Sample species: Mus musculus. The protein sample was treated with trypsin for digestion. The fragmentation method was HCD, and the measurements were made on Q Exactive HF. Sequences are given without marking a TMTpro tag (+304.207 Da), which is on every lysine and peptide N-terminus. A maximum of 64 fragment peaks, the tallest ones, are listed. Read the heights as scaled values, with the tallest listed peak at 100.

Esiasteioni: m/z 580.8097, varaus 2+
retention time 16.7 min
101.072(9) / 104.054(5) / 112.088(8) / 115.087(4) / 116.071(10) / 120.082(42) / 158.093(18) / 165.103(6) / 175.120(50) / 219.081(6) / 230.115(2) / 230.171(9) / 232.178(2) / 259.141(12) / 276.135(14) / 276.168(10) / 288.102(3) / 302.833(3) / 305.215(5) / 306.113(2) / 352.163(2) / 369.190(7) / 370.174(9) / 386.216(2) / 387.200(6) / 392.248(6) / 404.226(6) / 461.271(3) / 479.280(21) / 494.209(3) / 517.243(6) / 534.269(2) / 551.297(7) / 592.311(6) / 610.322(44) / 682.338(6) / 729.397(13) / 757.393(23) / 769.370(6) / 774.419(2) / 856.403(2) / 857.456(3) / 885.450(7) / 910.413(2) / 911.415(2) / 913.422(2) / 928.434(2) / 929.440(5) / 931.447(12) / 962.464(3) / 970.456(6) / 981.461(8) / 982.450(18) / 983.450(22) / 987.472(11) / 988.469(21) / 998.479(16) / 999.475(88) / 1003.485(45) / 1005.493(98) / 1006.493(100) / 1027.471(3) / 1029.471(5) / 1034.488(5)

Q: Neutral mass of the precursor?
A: It is 1159.605 Da, since (m/z − 1.00728) × 2 gives that value.

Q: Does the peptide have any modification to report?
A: No, there is none to report.

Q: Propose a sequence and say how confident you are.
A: SSMFQTR, 0.99

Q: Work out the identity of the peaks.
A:
- imm. Q, 101.072
- imm. M, 104.054
- imm. R-NH3, 112.088
- imm. F, 120.082
- y1-NH3, 158.093
- y1, 175.120
- y2-NH3, 259.141
- y2, 276.168
- whole tag, 305.215
- y3-H2O, 386.216
- y3-NH3, 387.200
- b1, 392.248
- y3, 404.226
- b2-H2O, 461.271
- b2, 479.280
- internal SMFQ, 494.209
- y4-NH3, 534.269
- y4, 551.297
- b3-H2O, 592.311
- b3, 610.322
- y5, 682.338
- a4, 729.397
- b4, 757.393
- y6, 769.370
- a5, 857.456
- b5, 885.450